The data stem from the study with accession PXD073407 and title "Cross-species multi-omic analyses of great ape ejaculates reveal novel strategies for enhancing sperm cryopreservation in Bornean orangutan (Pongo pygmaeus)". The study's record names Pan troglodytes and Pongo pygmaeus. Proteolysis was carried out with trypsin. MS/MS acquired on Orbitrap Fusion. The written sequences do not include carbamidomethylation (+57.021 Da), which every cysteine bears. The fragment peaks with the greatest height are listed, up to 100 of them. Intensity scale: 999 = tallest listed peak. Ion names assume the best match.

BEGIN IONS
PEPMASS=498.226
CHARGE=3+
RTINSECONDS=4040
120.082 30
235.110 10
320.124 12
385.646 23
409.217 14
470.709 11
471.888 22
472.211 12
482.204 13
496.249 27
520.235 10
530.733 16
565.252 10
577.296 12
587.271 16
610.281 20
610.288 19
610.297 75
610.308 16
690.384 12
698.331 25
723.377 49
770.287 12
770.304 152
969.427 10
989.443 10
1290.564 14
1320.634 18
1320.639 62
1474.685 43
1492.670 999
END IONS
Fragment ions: 409.217 = y3 +SFR, 496.249 = y4 +S, 610.297 = y6 +GG, 723.377 = y7 +L, 989.443 = y9 +LD[Cation:Ca], 530.733 = y10^2 +A, 1320.634 = y12 +FI, 320.124 = b3 +GDF, 770.304 = b7, 1492.670 = precursor, 120.082 = Imm-F
Candidates: {"GDFIALDLGGSSFR, carrying a calcium ion in place of two protons (+37.947 Da) at an undetermined site": 0.90}
Measured neutral mass: 1491.656 Da